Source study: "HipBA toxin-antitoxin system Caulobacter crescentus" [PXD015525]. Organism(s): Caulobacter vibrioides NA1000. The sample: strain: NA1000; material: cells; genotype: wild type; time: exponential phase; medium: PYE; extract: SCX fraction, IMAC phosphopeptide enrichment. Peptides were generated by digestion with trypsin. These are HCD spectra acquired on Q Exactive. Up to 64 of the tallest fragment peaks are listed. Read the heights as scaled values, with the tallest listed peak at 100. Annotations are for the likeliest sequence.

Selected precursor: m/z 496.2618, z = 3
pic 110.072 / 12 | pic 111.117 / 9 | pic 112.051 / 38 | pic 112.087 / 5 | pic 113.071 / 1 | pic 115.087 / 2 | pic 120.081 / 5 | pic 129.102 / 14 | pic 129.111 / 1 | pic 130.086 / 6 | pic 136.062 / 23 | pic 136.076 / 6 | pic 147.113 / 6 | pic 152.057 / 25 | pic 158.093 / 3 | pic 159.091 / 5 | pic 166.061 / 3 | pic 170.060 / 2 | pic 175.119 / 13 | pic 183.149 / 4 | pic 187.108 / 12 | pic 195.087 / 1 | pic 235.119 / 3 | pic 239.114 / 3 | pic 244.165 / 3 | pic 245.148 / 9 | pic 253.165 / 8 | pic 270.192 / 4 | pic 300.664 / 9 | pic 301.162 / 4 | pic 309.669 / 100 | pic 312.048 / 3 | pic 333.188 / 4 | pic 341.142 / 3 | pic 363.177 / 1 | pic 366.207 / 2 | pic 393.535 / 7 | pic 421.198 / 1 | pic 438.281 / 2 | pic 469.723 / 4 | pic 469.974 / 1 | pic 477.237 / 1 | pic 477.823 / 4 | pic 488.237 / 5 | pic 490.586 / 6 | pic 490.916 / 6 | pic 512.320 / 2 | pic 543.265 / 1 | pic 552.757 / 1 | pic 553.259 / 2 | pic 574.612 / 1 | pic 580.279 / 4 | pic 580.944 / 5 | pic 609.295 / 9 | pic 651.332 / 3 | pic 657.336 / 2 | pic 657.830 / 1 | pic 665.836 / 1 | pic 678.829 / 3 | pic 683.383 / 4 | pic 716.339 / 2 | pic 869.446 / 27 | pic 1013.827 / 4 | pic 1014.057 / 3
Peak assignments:
y1 +R: 175.119
y3 +GT: 333.188
y4++ +R: 245.148
y5++ +E: 309.669
y9++: 488.237
y10++ +E: 552.757
y11++ +I: 609.295
b2 +IR: 270.192
b4 +IE: 512.320
b6 +GN: 683.383
b8 +AD: 869.446
y1-NH3: 158.093
y5-H2O++: 300.664
y6-NH3: 716.339
y12-NH3++: 678.829
b2-NH3: 253.165
precursor-NH3+++: 490.586
immonium R-NH3: 112.087
precursor-NH3+++ isotope: 490.916
y10++ isotope: 553.259
Likeliest peptide: IRIEGNADERGTR, 99%
Formula: C59H103N23O22; Error: -0.8 ppm; Intensity explained: 48%; Residues whose order the peaks leave open: I1-R2, G5-N6, A7-D8, G11-T12